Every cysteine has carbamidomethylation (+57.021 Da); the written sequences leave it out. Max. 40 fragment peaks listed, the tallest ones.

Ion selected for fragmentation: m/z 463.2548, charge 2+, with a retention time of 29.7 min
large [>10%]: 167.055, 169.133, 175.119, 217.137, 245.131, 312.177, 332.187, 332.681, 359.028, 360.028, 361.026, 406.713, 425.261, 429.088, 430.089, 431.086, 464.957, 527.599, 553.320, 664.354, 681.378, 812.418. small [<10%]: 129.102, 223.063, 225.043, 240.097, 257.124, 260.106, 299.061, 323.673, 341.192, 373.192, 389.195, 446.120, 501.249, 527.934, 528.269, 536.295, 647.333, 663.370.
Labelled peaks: 681.378 y5, 217.137 a2, 553.320 y4, 812.418 y6, 332.681 y5-NH3++, 406.713 y6++, 175.119 y1, 312.177 y2, 664.354 y5-NH3, 425.261 y3, 245.131 b2, 260.106 internal MQ, 536.295 y4-NH3, 341.192 y5++, 257.124 internal QQ, 373.192 b3, 501.249 b4
Proposed sequence: LMQQLHR, secure
Formula: C39H68N14O10S; Calculated monoisotopic mass: 924.4964 Da; Backbone bonds with an ion: 6 of 6; Species: Homo sapiens; Residues the ladder does not order: none

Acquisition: The sample was sourced from Homo sapiens. Proteins were cut into peptides with trypsin. Note that fragmentation was by HCD.